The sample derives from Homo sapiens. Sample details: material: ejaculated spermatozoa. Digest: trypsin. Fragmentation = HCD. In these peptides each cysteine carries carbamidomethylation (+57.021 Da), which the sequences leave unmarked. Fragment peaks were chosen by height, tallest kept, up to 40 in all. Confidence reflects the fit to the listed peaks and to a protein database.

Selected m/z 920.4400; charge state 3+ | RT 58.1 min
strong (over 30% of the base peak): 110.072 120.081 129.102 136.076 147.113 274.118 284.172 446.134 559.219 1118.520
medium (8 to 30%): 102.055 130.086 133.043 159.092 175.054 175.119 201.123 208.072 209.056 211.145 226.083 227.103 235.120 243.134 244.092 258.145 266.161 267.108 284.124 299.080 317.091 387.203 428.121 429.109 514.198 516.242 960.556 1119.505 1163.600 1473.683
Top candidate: (+42.01)-CNELLSWLEVNQLAEKDEFDHK (very likely)
Elemental formula: C121H183N31O41S
Error: +2.7 ppm
Share of listed intensity explained: 75%
Backbone bonds with an ion: 7 of 21
Protein match: Heat shock 70 kDa protein 1-like (HSPA1L, P34931)
Residues: 576-597
Species: Homo sapiens
Measured neutral mass: 2758.298 Da
Order taken from the database: C1-N2, L5-V10, N11-L13, A14-D20
Peak labels:
102.055 → imm. E
110.072 → imm. H
120.081 → imm. F
129.102 → y1-H2O
130.086 → y1-NH3
133.043 → imm. C(cam)
147.113 → y1
159.092 → imm. W
175.054 → a1
201.123 → internal LS
226.083 → internal NE-H2O
243.134 → internal EL
244.092 → internal NE
258.145 → internal EK
266.161 → y2-H2O
274.118 → internal SW
284.172 → y2
299.080 → b2-H2O
317.091 → b2
387.203 → internal LSW
428.121 → b3-H2O
429.109 → b3-NH3
446.134 → b3
516.242 → internal SWLE
559.219 → b4
1118.520 → y9
1473.683 → y12